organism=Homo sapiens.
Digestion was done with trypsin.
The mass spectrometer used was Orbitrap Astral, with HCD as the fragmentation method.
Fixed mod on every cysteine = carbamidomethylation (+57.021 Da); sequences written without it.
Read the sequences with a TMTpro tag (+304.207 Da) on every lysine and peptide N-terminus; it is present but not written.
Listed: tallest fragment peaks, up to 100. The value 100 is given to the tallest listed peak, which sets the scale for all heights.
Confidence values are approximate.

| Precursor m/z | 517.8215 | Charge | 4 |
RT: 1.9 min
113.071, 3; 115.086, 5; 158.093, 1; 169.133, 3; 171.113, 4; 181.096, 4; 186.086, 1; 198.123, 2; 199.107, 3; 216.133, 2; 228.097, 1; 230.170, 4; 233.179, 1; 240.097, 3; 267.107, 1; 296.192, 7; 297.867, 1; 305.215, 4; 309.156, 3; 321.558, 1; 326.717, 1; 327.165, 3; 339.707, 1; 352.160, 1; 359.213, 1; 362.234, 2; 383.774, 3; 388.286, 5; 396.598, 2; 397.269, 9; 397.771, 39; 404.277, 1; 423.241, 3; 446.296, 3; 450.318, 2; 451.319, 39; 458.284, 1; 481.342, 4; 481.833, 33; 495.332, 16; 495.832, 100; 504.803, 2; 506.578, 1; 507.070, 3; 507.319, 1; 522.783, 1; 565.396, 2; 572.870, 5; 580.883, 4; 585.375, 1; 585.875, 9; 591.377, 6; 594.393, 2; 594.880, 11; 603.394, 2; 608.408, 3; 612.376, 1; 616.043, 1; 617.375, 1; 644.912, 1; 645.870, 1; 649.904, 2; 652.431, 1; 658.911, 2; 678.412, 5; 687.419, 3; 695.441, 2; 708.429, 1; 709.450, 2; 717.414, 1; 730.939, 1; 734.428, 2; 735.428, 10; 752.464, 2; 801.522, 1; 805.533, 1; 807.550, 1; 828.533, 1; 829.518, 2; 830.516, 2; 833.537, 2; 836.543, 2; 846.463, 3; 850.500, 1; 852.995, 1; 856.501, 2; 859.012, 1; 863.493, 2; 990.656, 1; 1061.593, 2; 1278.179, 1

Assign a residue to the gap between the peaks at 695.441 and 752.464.
The peaks are 57.023 apart, matching glycine (G) with residue mass 57.021.

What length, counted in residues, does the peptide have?
It has 11 residues.

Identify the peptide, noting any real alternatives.
GKPVPTQGSR(+0.98)K
Probability: 90%

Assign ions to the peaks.
- 158.09: int QG-CO
- 171.11: int PT-CO
- 181.10: int PT-H2O
- 186.09: int QG
- 199.11: int PT
- 296.19: y2-NH3++
- 305.22: cleaved tag
- 309.16: int PTQ-H2O
- 327.17: int PTQ
- 339.71: y3-NH3++
- 362.23: b1
- 397.77: b2++
- 446.30: b3++
- 451.32: y1
- 495.83: b4++
- 585.88: b6-H2O++
- 591.38: y2-NH3
- 594.88: b6++
- 608.41: y2
- 649.90: b7-H2O++
- 658.91: b7++
- 678.41: y3-NH3
- 687.42: b8++
- 695.44: y3
- 730.94: b9++
- 735.43: y4-NH3
- 752.46: y4
- 863.49: y5-NH3
- 990.66: b4
- 1061.59: y7-NH3

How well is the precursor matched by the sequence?
Referenced to the computed m/z of 517.8228, the error is -2.6 ppm.

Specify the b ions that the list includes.
b1, b2, b3, b4, b6, b7, b8 and b9.